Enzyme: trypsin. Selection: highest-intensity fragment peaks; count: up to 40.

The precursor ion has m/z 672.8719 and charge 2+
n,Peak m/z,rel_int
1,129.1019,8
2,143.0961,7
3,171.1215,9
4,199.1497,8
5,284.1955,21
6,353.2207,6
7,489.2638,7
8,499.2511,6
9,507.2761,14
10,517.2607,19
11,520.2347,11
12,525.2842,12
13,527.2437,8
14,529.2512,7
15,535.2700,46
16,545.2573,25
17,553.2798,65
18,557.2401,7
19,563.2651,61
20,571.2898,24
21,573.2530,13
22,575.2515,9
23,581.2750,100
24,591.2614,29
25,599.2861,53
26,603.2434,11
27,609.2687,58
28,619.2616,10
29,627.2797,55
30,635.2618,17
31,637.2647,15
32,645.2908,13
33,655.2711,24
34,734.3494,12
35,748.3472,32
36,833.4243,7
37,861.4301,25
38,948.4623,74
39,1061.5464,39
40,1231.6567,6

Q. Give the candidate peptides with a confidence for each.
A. LGILSLLDEESR
Confidence in the match: confident

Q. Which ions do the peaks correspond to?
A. 284.1955: b3+, 520.2347: y4+, 635.2618: y5+, 748.3472: y6+, 861.4301: y7+, 948.4623: y8+, 1061.5464: y9+, 1231.6567: y11+

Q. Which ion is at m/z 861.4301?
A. m/z 861.4301 is labelled y7+, which refers to the last 7 residues (LLDEESR), charge 1+.